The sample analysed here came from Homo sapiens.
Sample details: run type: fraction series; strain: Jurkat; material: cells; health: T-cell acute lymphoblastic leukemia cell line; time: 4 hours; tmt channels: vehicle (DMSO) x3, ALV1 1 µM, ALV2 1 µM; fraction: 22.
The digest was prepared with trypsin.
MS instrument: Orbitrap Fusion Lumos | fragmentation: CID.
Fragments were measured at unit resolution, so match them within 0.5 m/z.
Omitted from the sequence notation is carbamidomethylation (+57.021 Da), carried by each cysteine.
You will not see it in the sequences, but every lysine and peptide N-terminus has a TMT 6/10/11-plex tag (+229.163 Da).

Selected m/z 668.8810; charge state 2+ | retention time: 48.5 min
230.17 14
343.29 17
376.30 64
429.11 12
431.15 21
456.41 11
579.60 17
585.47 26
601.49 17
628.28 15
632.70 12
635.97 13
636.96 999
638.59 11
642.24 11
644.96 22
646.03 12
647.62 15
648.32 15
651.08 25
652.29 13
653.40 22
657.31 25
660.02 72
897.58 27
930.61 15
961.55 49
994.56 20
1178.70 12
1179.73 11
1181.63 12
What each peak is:
mz,ion
660.02,prec-18^2
376.30,y1
961.55,b6
585.47,b3
994.56,y6
343.29,b1
456.41,b2
Candidate: ILEM(ox)NDK (confidence 85%)
Molecular formula: C52[13C]8H103N11[15N]2O18S; Theoretical neutral mass: 1335.7474 Da; Explained intensity: 16%; Cleavages seen: 4 of 6; Protein: MORC family CW-type zinc finger protein 3 (MORC3, Q14149); Taxon: Homo sapiens; Residues whose order the peaks leave open: M4-D6